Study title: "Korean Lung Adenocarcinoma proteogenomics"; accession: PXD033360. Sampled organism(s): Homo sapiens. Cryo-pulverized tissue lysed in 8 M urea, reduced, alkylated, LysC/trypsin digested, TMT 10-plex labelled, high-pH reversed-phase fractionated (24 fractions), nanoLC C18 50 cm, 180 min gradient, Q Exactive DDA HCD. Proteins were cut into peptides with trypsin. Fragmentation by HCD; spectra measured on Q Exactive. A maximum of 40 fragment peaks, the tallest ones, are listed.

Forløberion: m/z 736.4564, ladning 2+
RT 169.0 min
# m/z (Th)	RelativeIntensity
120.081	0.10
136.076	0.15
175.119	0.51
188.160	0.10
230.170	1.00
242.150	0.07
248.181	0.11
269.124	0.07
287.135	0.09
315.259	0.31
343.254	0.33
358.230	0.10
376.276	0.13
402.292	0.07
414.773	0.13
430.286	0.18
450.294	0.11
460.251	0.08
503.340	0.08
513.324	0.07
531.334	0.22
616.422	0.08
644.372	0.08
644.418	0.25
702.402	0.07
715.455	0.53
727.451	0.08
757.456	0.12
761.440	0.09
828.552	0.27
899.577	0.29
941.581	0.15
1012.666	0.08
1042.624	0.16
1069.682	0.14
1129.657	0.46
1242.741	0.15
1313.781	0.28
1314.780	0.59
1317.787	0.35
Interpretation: (tmt)-LSTIALALGVER
Conf.: high, 99%
Other contenders: -
Calculated mass: 1470.8973 Da
Share of listed intensity explained: 66%
Order not fixed by the main ion series: V10-E11
Peak assignments:
- 175.119: y1
- 230.170: intact tag
- 242.150: ALG internal
- 287.135: y2-NH3
- 315.259: a1
- 343.254: b1
- 402.292: a2
- 430.286: b2
- 460.251: y4
- 503.340: a3
- 513.324: b3-H2O
- 531.334: b3
- 616.422: a4
- 644.372: y6
- 644.418: b4
- 715.455: b5
- 727.451: precursor-H2O++
- 757.456: y7
- 899.577: b7
- 941.581: y9
- 1012.666: b8
- 1042.624: y10
- 1069.682: b9
- 1129.657: y11